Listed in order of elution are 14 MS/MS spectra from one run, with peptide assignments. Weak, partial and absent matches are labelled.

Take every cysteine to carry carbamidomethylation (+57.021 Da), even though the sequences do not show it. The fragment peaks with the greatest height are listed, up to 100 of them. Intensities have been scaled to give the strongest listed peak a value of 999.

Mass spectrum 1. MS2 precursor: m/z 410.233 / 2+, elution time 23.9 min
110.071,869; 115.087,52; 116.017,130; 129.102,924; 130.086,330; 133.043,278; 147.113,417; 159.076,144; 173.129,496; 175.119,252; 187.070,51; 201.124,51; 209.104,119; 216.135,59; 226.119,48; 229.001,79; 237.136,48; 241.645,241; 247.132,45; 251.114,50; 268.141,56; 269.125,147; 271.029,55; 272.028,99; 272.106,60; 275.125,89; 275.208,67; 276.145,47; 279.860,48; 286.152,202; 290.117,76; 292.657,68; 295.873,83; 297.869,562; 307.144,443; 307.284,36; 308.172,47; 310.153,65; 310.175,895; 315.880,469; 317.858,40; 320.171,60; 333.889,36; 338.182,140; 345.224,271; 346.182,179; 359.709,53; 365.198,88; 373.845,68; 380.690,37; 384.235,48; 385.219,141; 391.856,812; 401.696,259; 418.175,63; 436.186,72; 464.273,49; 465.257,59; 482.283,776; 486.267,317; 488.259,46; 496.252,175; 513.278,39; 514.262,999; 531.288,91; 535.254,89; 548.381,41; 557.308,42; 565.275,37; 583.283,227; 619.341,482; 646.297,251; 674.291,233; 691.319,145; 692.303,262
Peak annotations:
mz,ion
175.119,y1 +R
345.224,y3 +AV
482.283,y4 +H
241.645,y4^2+
619.341,y5 +H
310.175,y5^2+
359.709,y6^2+ +V
201.124,b2 +TV
338.182,b3 +H
464.273,y4-18
465.257,y4-17
320.171,b3-18
173.129,a2
308.172,int(HAV)
110.071,H immonium
Possible identities:
- TVHHAVR 0.65
- other 0.35
Measured neutral mass: 818.451 Da

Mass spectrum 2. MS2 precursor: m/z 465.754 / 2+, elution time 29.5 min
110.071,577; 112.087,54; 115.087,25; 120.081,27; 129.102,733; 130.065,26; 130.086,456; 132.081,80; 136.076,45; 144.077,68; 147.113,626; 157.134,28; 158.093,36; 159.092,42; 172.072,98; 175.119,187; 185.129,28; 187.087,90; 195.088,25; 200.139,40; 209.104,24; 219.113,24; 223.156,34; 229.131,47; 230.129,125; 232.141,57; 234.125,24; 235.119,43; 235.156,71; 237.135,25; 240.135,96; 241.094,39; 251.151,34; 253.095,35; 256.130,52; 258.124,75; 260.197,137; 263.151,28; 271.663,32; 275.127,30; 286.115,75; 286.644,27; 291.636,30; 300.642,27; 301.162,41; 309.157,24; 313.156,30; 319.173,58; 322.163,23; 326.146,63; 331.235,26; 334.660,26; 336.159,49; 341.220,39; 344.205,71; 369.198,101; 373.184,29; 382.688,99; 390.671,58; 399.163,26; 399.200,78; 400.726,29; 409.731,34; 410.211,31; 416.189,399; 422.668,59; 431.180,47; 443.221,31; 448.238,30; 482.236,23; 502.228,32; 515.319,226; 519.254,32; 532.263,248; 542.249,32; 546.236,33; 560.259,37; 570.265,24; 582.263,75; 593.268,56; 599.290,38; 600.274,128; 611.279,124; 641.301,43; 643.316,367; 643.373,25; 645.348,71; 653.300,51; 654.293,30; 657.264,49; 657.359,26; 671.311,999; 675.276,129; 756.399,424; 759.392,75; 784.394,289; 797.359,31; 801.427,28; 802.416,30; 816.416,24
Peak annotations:
mz,ion
147.113,y1 +K
260.197,y2 +I
331.235,y3 +A
515.319,y5 +PS
301.162,b3 +SGR
416.189,b4 +D
600.274,b6 +PS
300.642,b6^2+
671.311,b7 +A
336.159,b7^2+
784.394,b8 +I
129.102,y1-18
130.086,y1-17
399.163,b4-17
582.263,b6-18
291.636,b6-18^2+
653.300,b7-18
643.316,a7
756.399,a8
256.130,int(PSA)
112.087,R-17 immonium
Possible identities:
- SGRDPSAIK 0.70
- other 0.30
Measured neutral mass: 929.493 Da

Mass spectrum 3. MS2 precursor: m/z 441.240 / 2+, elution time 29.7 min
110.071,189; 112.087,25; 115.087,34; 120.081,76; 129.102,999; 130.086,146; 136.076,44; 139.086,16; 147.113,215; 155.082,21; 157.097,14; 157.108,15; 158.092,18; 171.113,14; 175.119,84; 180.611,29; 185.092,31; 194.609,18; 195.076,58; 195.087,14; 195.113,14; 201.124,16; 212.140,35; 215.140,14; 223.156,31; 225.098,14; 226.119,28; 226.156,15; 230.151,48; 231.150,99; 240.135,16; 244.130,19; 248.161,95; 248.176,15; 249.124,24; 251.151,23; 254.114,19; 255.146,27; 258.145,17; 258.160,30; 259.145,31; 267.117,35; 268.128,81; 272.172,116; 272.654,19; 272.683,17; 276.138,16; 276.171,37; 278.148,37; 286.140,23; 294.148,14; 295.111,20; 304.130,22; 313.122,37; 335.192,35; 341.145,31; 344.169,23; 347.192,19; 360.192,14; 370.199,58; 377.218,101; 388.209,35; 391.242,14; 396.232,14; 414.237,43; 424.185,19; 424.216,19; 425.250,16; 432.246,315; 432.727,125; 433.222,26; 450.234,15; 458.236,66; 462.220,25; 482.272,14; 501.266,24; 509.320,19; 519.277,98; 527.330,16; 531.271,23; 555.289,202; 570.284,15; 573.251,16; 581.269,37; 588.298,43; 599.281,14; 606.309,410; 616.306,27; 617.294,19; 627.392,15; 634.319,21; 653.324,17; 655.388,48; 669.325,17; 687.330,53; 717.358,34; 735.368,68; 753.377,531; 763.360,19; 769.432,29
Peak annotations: none made
Possible identities: unidentified
Measured neutral mass: 880.465 Da

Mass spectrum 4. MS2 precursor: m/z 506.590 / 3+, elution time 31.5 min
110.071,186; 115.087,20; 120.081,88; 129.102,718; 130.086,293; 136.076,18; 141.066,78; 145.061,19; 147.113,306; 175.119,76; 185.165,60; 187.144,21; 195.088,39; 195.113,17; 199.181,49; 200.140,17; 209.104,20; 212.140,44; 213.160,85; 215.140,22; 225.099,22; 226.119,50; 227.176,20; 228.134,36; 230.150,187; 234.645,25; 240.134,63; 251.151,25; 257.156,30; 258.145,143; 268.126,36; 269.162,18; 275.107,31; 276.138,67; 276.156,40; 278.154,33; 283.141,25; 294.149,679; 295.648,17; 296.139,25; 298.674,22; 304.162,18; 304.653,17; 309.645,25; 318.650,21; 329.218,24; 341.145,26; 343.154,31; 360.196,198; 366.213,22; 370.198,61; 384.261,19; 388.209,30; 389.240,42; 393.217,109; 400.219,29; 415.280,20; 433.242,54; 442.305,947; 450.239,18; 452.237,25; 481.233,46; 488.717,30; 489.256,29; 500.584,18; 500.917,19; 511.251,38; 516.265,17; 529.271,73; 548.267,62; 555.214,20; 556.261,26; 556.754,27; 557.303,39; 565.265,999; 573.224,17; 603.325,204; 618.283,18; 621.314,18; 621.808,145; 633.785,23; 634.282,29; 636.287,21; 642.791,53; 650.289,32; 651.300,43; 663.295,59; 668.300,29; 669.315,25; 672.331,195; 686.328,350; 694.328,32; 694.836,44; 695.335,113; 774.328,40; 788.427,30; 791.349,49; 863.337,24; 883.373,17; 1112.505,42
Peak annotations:
mz,ion
147.113,y1 +K
276.156,y2 +E
389.240,y3 +I
481.233,y8^2+
215.140,b2 +IT
557.303,b5 +RGE
450.239,b8^2+ +GRE
565.265,b10^2+ +DD
621.808,b11^2+ +I
686.328,b12^2+ +E
129.102,y1-18
130.086,y1-17
258.145,y2-18
694.328,y12-17^2+
1112.505,b10-17
556.261,b10-18^2+
556.754,b10-17^2+
187.144,a2
500.584,p-18^3+
500.917,p-17^3+
694.836,y12-17^2+ iso1
Possible identities:
- ITRGEGREDDIEK 0.95
Molecular formula: C61H104N20O25; Matched intensity: 39%; Backbone bonds with an ion: 6 of 12; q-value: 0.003; Measured neutral mass: 1516.748 Da

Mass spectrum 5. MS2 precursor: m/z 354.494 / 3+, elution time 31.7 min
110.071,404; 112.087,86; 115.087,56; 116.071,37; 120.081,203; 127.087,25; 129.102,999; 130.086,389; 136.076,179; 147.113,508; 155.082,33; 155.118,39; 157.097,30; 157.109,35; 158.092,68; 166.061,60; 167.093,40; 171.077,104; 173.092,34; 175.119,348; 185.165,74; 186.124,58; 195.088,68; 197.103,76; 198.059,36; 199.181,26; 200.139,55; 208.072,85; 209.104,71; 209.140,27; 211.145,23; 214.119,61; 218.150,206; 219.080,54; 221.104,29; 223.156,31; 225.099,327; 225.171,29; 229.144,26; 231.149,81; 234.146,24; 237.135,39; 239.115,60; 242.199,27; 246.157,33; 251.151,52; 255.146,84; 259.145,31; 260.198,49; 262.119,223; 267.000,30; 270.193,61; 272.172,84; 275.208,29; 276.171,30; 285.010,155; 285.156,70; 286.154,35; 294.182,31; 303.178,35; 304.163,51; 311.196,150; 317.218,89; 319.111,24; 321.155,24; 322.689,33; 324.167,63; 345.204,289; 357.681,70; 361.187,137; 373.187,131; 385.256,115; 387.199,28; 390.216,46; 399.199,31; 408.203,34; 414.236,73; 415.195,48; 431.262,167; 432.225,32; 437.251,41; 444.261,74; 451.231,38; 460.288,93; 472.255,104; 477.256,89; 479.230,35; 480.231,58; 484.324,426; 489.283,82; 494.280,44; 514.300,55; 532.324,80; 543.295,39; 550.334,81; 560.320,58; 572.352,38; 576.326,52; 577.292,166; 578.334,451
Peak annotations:
mz,ion
175.119,y1 +R
304.163,y2 +E
577.292,y5 +SSV
357.681,y6^2+ +H
408.203,y7^2+ +T
157.109,y1-18
158.092,y1-17
286.154,y2-18
472.255,y4-18
399.199,y7-18^2+
219.080,a2
110.071,H immonium
112.087,R-17 immonium
Possible identities:
- DMTHSSVER 0.60
- other 0.40
Measured neutral mass: 1060.460 Da

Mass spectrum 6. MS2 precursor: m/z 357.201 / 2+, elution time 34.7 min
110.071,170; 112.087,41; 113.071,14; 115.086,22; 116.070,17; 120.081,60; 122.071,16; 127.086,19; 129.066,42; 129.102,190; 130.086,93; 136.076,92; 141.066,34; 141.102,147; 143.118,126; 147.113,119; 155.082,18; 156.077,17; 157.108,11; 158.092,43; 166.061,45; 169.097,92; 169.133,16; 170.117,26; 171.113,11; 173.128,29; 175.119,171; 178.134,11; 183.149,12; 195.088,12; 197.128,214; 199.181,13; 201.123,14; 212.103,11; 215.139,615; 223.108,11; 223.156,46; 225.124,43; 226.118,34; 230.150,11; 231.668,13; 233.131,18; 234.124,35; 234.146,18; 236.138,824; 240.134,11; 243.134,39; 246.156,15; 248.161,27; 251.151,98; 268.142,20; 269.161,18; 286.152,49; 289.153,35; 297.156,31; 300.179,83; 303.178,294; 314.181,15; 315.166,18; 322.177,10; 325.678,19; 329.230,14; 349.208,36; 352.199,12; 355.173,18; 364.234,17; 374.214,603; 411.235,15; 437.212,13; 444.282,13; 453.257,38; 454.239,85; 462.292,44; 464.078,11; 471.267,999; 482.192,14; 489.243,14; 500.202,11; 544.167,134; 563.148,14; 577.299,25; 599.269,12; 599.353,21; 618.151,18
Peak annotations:
mz,ion
175.119,y1 +R
246.156,y2 +A
303.178,y3 +G
374.214,y4 +A
471.267,y5 +P
236.138,y5^2+
243.134,b2 +EL
157.108,y1-18
158.092,y1-17
286.152,y3-17
454.239,y5-17
225.124,b2-18
322.177,b3-18
215.139,a2
129.066,int(AG)
141.102,int(PA-28)
169.097,int(PA)
226.118,int(PAG)
297.156,int(PAGA)
112.087,R-17 immonium
Possible identities:
- ELPAGAR 0.90
Molecular formula: C30H52N10O10; Matched intensity: 63%; Backbone bonds with an ion: 5 of 6; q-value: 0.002; Measured neutral mass: 712.387 Da

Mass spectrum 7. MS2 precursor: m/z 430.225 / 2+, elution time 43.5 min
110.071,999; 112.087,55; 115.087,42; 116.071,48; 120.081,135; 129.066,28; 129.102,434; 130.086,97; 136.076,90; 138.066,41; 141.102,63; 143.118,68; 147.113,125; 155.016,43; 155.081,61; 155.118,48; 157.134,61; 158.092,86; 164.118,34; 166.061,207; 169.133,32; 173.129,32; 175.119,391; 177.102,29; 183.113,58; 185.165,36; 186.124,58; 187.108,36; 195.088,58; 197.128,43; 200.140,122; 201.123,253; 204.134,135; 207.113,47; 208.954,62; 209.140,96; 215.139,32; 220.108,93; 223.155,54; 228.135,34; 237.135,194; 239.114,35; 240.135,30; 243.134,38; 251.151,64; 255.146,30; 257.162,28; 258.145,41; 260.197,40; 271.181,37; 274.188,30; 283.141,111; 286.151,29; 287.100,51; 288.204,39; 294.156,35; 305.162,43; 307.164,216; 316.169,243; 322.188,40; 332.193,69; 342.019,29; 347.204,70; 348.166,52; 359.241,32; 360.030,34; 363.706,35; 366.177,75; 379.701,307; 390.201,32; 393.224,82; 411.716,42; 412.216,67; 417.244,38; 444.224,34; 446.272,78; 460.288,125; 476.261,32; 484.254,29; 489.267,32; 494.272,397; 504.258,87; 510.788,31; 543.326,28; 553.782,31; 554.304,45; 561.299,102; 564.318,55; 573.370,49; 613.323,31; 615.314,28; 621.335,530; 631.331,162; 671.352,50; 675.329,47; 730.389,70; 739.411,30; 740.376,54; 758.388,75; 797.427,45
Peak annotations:
mz,ion
175.119,y1 +R
322.188,y2 +F
393.224,y3 +A
494.272,y4 +T
631.331,y5 +H
316.169,y5^2+
366.177,b3 +DLH
158.092,y1-17
305.162,y2-17
476.261,y4-18
613.323,y5-18
307.164,y5-18^2+
363.706,y6-18^2+
348.166,b3-18
201.123,a2
110.071,H immonium
112.087,R-17 immonium
120.081,F immonium
Possible identities:
- DLHTAFR 0.80
- other 0.20
Measured neutral mass: 858.435 Da

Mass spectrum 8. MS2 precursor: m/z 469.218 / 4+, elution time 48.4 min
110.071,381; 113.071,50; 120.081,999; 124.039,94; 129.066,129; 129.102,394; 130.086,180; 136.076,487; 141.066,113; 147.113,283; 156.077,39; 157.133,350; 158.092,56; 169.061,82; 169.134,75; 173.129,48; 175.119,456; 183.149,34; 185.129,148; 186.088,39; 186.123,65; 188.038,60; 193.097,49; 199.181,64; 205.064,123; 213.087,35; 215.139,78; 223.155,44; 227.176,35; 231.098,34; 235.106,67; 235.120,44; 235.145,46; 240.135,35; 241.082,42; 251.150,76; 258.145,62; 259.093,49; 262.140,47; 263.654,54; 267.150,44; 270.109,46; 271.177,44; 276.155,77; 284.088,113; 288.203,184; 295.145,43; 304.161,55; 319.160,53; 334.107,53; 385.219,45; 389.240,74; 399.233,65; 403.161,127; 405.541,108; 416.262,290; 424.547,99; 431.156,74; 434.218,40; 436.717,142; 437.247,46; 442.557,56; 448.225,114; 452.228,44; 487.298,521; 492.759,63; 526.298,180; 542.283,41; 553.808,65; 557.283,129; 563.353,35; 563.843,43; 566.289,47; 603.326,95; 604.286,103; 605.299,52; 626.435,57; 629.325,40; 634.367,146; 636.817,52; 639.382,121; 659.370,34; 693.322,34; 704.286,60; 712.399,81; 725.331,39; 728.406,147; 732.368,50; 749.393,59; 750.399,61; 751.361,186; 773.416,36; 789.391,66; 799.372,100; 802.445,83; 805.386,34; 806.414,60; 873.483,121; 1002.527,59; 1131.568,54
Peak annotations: none made
Possible identities: not identified
Measured neutral mass: 1872.843 Da
A peptide near this m/z would explain some peaks: AGM(+15.99)EEAYLHIEK, charge 3, m/z 469.56; its peaks: b2 129.066, y1 147.113, y2 276.155, y3 389.240, y4 526.298, y5 639.382, y6 802.445, y7 873.483, y8 1002.527, y9 1131.568

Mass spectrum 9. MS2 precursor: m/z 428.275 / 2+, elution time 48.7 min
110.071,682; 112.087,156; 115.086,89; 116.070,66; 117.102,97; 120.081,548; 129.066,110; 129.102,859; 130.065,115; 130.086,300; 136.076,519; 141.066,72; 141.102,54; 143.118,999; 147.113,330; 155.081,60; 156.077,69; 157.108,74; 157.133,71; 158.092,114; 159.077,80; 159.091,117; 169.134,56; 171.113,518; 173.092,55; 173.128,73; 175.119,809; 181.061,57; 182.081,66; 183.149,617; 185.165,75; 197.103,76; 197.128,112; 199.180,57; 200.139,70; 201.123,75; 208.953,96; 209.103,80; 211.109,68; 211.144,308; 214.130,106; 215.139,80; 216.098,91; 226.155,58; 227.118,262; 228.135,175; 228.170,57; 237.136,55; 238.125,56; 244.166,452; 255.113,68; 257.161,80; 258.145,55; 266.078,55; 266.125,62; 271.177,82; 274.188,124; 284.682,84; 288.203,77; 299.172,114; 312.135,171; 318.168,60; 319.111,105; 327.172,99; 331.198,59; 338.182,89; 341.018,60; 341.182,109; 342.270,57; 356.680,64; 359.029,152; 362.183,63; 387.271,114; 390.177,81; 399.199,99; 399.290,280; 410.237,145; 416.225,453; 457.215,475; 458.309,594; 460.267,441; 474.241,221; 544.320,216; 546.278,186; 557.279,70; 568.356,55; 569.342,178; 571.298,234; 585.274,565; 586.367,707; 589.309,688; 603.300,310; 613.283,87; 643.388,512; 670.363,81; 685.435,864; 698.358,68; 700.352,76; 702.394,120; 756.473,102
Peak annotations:
mz,ion
175.119,y1 +R
288.203,y2 +I
387.271,y3 +V
458.309,y4 +A
586.367,y5 +Q
685.435,y6 +V
171.113,b2 +AV
157.108,y1-18
158.092,y1-17
271.177,y2-17
569.342,y5-17
143.118,a2
299.172,int(VQA)
112.087,R-17 immonium
Possible identities:
- AVVQAVIR 0.98
Molecular formula: C38H70N12O10; Matched intensity: 27%; Backbone bonds with an ion: 6 of 7; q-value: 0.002; Measured neutral mass: 854.535 Da

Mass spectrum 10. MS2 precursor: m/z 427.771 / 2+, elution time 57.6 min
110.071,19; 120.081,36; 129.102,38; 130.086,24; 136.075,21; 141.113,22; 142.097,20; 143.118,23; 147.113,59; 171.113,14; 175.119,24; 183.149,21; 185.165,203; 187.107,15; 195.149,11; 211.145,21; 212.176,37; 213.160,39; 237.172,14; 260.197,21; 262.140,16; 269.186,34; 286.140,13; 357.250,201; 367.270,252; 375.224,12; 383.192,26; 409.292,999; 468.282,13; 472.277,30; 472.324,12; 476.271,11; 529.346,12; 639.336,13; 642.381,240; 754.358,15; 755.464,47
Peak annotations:
mz,ion
147.113,y1 +K
260.197,y2 +L
357.250,y3 +P
472.277,y4 +D
642.381,y6 +GI
755.464,y7 +I
213.160,b2 +VI
129.102,y1-18
130.086,y1-17
195.149,b2-18
185.165,a2
286.140,int(GID)
383.192,int(GIDP)
Possible identities:
- VIGIDPLK 0.95
Molecular formula: C40H71N9O11; Matched intensity: 36%; Backbone bonds with an ion: 6 of 7; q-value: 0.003; Measured neutral mass: 853.527 Da

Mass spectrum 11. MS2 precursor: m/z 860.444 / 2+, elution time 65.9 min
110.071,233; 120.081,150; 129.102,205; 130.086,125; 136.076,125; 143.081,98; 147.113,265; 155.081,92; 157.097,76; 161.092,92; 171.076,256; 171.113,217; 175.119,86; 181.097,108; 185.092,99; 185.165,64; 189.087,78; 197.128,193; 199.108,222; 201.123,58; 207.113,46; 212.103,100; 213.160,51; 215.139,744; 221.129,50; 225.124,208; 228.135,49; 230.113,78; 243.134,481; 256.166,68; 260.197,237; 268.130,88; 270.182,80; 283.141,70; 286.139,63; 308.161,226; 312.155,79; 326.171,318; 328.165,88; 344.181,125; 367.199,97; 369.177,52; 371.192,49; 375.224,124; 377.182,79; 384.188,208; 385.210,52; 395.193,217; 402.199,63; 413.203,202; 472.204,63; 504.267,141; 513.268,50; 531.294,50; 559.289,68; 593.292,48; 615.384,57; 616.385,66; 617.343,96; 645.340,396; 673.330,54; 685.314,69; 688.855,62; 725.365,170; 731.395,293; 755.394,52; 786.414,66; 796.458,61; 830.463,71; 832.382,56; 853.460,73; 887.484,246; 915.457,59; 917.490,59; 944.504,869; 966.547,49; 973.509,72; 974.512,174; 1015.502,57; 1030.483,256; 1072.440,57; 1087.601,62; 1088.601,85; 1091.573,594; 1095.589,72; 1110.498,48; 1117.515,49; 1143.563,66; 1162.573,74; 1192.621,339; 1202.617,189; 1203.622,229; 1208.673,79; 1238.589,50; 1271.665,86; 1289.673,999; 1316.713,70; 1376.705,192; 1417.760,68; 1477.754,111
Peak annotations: none made
Possible identities: no reliable match
Measured neutral mass: 1718.873 Da

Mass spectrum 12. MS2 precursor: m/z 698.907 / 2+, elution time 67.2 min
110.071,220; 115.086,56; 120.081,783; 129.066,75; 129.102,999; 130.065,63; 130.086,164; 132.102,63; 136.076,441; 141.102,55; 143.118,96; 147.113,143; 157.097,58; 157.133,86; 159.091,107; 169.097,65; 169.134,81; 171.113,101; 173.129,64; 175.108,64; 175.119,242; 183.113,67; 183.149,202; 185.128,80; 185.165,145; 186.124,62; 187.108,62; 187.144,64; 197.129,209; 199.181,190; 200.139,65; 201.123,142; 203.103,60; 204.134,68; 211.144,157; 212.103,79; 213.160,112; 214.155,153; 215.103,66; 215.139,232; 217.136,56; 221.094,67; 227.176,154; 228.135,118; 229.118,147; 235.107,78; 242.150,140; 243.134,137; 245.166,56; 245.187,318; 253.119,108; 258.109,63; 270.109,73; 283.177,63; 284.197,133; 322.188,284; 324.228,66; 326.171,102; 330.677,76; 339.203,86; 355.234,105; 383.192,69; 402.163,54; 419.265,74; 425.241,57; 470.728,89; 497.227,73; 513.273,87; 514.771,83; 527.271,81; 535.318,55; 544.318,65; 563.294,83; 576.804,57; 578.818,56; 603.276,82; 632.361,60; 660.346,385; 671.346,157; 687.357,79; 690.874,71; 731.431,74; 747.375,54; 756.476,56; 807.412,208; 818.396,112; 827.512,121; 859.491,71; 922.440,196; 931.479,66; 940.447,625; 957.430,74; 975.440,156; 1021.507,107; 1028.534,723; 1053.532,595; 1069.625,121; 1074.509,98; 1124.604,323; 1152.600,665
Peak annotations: none made
Possible identities: not identified
Measured neutral mass: 1395.799 Da

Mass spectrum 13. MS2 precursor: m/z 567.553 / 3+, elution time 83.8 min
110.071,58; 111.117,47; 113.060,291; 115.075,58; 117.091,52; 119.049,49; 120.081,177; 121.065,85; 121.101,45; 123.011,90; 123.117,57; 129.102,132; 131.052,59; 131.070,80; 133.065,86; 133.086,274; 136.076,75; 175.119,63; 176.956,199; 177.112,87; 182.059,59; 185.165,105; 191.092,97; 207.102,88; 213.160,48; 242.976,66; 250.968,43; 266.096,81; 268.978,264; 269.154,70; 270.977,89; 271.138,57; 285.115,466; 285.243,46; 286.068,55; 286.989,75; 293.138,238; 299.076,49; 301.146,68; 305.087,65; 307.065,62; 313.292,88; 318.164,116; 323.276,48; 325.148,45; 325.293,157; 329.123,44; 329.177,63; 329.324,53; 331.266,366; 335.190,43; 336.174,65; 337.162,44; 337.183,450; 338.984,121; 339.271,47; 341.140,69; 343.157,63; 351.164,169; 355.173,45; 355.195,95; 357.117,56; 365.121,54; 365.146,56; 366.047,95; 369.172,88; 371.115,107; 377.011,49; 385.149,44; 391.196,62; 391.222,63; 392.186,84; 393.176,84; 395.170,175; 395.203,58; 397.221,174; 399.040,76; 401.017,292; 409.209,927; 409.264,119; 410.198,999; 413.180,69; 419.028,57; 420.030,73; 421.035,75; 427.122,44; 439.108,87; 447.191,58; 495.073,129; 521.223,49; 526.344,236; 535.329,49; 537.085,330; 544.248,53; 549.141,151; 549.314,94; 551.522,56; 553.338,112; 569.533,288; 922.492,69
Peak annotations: none made
Possible identities: no confident match
Measured neutral mass: 1699.637 Da

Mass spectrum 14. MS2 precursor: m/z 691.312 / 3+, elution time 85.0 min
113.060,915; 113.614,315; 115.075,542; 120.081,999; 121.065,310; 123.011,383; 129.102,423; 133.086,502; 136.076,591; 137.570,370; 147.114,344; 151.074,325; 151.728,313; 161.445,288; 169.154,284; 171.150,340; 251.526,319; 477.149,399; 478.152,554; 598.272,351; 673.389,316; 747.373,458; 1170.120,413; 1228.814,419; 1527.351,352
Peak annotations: none made
Possible identities: none found
Measured neutral mass: 2070.914 Da

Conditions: Proteins were digested with trypsin. Setup: Orbitrap Exploris 480, HCD.